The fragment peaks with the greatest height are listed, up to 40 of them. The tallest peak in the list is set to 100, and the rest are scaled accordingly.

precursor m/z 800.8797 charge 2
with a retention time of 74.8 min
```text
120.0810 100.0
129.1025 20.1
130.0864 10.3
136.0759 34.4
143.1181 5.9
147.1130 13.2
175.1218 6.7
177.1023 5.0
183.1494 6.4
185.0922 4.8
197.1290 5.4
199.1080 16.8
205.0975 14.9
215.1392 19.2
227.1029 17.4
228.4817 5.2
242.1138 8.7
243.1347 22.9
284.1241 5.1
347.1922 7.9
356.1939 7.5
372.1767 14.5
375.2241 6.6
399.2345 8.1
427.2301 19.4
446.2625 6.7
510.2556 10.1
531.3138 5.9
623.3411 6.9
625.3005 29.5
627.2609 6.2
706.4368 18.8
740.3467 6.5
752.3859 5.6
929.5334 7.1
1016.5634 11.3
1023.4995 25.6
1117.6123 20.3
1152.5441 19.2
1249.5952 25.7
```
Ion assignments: 147.1130 -> y1 | 347.1922 -> y3 | 510.2556 -> y4 | 623.3411 -> y5 | 752.3859 -> y6 | 1023.4995 -> y9 | 1152.5441 -> y10 | 1249.5952 -> y11 | 625.3005 -> y11 2+ | 205.0975 -> b2 | 129.1025 -> y1-H2O | 130.0864 -> y1-NH3 | 177.1023 -> a2 | 199.1080 -> internal PE-CO | 215.1392 -> internal EL-CO | 227.1029 -> internal PE | 243.1347 -> internal EL | 284.1241 -> internal PEG | 627.2609 -> internal PEGS(+27.99)VE | 120.0810 -> Imm-F | 136.0759 -> Imm-Y
Leading candidate: FGFPEGS(+27.99)VELYAEK
Confidence: 0.85
Next best: none
Modifications: formylation on S7
Calculated monoisotopic mass: 1599.7457 Da
Explained intensity: 70%
Bonds covered: 9 of 13
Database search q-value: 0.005
From protein: Small ribosomal subunit protein uS3 (RPS3, P23396)
Position in protein: 77-90
Neutral mass: 1599.745 Da

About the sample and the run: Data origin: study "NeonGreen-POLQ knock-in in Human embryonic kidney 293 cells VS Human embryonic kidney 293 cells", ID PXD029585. The sample is from Homo sapiens. Recorded for this sample: strain: HEK-293T; material: nuclear extract; extract: mNeonGreen-Trap immunoprecipitation. Protease used: trypsin. Acquisition: HCD on Orbitrap Exploris 480.